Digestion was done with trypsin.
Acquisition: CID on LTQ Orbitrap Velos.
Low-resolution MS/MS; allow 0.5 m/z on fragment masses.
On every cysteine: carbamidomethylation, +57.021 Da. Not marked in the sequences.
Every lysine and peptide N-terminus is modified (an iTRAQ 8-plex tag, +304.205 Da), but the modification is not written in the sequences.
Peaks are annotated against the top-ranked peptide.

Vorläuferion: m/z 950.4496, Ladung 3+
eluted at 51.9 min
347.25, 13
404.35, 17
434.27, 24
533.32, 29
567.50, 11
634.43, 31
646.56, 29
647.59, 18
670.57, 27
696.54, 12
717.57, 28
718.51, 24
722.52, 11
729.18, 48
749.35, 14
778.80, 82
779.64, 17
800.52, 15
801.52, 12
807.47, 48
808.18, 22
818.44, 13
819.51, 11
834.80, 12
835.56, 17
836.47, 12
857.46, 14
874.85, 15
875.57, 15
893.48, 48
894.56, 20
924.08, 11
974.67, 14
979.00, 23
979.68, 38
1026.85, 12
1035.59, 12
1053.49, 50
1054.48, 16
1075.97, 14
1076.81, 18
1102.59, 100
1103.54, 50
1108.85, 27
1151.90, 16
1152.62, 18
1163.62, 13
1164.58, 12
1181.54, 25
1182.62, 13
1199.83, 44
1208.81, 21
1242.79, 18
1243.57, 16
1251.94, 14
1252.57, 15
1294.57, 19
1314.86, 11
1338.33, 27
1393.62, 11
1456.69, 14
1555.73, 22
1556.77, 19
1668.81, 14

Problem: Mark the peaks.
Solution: 347.25 y3, 434.27 y4, 634.43 y6, 749.35 y7, 836.47 y8, 893.48 y9, 1053.49 y10, 1181.54 y11, 1294.57 y12, 1393.62 y13, 874.85 y17++, 404.35 b1, 1102.59 b6, 1456.69 b10, 729.18 b10++, 1555.73 b11, 778.80 b11++, 1668.81 b12, 979.00 b14++, 1108.85 b17++, 1208.81 b19++, 1338.33 b22++, 818.44 y8-H2O, 533.32 b2-H2O, 1199.83 b19-H2O++, 894.56 y9 isotope, 1054.48 y10 isotope, 1103.54 b6 isotope, 1556.77 b11 isotope

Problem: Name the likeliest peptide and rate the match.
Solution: VM[Oxidation]EM[Oxidation]FQPSAVVLQCGSDSLSGDR
Match confidence: near certain

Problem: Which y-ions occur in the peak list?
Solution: y3, y4, y6, y7, y8, y9, y10, y11, y12, y13 and y17.

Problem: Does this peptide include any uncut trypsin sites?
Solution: None were missed.

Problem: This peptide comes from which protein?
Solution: Histone deacetylase 1 (Hdac1, Q4QQW4, Rattus norvegicus), residues 248 to 270 (shared; other genes: 2).

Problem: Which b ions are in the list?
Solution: b1, b6, b10, b11, b12, b14, b17, b19 and b22.